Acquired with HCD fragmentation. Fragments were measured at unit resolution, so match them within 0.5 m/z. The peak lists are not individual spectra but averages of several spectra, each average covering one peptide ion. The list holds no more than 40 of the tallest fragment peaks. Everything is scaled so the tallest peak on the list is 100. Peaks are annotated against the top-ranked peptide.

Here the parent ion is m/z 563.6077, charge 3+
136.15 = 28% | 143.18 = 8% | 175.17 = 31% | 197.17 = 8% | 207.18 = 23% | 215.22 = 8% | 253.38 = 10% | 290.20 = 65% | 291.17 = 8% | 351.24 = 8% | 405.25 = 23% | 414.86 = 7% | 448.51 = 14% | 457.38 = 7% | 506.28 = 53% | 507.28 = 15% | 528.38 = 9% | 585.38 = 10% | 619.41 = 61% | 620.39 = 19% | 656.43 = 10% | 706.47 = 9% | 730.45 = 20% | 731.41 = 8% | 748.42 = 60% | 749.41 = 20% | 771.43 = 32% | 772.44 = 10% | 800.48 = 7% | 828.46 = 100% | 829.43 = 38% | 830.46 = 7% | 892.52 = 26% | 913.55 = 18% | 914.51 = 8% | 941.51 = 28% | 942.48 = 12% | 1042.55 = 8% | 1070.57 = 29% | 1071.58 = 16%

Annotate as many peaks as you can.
{"828.46": "b8", "290.20": "y2", "619.41": "y5", "748.42": "y6", "506.28": "y4", "829.43": "b8 13C", "771.43": "b7", "175.17": "y1", "1070.57": "b10", "941.51": "b9", "405.25": "y3", "730.45": "y6-H2O", "749.41": "y6 13C", "620.39": "y5 13C", "1071.58": "b10 13C", "507.28": "y4 13C", "942.48": "b9 13C", "656.43": "b6", "772.44": "b7 13C", "585.38": "b5", "528.38": "b4", "1042.55": "a10", "800.48": "a8", "414.86": "b8++"}

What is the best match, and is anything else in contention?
{"LREEGADGLELTDDR": "99%"}

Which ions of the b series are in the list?
b4, b5, b6, b7, b8, b9 and b10.

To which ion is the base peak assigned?
It is b8 at m/z 828.46: the first 8 residues (LREEGADG), charge 1+.

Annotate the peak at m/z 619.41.
The ion y5 accounts for m/z 619.41: the last 5 residues (LTDDR), charge 1+.

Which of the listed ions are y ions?
y1, y2, y3, y4, y5 and y6.